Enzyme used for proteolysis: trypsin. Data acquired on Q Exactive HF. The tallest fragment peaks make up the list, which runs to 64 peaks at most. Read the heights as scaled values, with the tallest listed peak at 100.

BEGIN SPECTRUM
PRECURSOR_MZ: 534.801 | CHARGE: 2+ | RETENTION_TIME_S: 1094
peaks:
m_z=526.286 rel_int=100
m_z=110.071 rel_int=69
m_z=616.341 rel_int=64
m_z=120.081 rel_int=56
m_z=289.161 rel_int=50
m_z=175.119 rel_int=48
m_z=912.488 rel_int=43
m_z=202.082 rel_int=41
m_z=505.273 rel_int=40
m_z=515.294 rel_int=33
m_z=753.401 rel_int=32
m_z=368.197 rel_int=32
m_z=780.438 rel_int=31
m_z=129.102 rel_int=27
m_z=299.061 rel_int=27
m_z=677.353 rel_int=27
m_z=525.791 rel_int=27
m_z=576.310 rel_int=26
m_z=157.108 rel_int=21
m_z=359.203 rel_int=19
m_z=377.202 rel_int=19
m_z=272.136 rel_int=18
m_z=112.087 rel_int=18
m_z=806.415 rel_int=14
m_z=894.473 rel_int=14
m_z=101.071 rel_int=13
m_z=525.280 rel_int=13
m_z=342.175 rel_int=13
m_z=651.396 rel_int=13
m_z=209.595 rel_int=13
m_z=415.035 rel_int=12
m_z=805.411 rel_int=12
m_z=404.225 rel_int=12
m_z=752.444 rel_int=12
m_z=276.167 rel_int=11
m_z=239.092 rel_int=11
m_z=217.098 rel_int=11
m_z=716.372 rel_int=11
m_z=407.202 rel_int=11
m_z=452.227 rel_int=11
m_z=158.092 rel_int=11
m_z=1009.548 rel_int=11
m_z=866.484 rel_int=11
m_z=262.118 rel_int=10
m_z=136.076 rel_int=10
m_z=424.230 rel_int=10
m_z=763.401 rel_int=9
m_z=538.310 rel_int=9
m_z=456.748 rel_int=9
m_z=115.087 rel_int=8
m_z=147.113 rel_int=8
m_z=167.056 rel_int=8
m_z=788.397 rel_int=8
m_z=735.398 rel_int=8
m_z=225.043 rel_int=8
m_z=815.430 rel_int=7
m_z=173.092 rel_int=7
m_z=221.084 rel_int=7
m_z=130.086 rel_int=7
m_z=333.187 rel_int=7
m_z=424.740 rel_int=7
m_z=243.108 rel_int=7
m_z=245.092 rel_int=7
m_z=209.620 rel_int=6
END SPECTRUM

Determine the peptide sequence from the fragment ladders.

From precursor m/z 534.801 and charge 2+, the neutral mass comes to 1067.587 Da.

The y ions, taken from the C-terminus, build up from water plus a proton (19.018):
y1 175.119: +156.101 = R
y2 289.161: +114.042 = N
y ion 716.372: +427.211 = a gap (residues unknown)
y ion 815.430: +99.058 = V
y ion 912.488: +97.058 = P
MH+ exceeds the last y ion by 156.11, corresponding to R

Start at 1.007 (a proton) and follow the b series from the N-terminus:
b ion 538.310: +537.303 = a gap (residues unknown)
b ion 651.396: +113.086 = L/I
b ion 780.438: +129.042 = E
b ion 894.473: +114.035 = N
Spacing between the final b ion and MH+ minus water: 156.11 = R

The complement of y 716.372 lies 185.08 from b 538.310: a gap, perhaps A + N, or G + Q

Putting the steps together: RPV(185.08 Da)LENR. This is not a full sequence. L stands for leucine or isoleucine, which have the same mass.

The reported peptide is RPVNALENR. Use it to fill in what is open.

- NA: calculated 185.080, observed 185.08
Whole peptide: calculated 1067.584 Da, measured 1067.587.

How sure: near certain, 99%
Peak labels:
112.087 → imm R-NH3
157.108 → y1-H2O
158.092 → y1-NH3
175.119 → y1
272.136 → y2-NH3
289.161 → y2
456.748 → y8²⁺
525.791 → p-H2O²⁺
526.286 → p-NH3²⁺
538.310 → b5
651.396 → b6
716.372 → y6
752.444 → a7
763.401 → b7-NH3
780.438 → b7
815.430 → y7
866.484 → a8
894.473 → b8
912.488 → y8